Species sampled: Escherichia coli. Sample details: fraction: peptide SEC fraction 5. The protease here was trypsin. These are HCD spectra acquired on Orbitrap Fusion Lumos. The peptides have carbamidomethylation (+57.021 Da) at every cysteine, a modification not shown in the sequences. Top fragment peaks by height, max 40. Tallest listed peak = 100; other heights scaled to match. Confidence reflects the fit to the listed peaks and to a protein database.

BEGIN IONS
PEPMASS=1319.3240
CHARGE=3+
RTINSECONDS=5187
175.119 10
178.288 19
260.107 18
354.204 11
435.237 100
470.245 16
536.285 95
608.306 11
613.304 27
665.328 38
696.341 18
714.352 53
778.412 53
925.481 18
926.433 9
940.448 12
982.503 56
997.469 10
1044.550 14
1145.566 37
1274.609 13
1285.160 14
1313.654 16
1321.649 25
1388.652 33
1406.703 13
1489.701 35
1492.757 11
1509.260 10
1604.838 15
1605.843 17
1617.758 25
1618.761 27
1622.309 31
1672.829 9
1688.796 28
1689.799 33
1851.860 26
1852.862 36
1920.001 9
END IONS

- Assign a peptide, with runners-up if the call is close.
  VCPIE(me)TPEGPNIGLINSLSVYAQTNEYGFLETPYR
Chance of being right: 90%

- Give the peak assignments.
  435.237 -> y3, 536.285 -> y4, 982.503 -> y8, 714.352 -> b6, 778.412 -> y6, 665.328 -> y5, 1145.566 -> y9, 1852.862 -> y15 13C, 1489.701 -> y12, 1689.799 -> y14 13C, 1388.652 -> y11, 1688.796 -> y14, 1618.761 -> y13 13C, 613.304 -> b5, 1851.860 -> y15, 1617.758 -> y13, 1321.649 -> b12, 925.481 -> y7, 696.341 -> b6-H2O, 260.107 -> b2, 1605.843 -> b15 13C, 1313.654 -> prec-NH3^3+, 470.245 -> b4, 1604.838 -> b15, 1274.609 -> y10, 940.448 -> b8, 354.204 -> int(PIE(me)), 608.306 -> int(PEGPNI), 997.469 -> b9, 175.119 -> y1, 926.433 -> y15^2+

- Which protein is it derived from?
  DNA-directed RNA polymerase subunit beta (rpoB, P0A8V4), residues 558 to 592.

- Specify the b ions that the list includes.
  b2, b4, b5, b6, b8, b9, b12 and b15.

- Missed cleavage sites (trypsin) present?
  It has none.

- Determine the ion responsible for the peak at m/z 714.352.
  Ion: b6. m/z: 714.352. Corresponds to the first 6 residues (VCPIET), charge 1+.